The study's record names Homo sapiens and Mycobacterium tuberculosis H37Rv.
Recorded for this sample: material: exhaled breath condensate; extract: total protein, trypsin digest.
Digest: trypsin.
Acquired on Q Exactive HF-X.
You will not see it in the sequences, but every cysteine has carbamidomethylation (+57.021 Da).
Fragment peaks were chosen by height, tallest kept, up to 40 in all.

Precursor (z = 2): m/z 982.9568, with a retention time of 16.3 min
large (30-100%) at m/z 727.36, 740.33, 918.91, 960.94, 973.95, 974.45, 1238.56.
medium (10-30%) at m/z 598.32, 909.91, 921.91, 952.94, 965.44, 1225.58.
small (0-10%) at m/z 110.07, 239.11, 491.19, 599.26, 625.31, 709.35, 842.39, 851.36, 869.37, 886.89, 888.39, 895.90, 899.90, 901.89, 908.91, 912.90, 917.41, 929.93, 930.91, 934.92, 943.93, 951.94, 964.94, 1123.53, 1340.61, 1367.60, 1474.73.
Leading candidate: unknown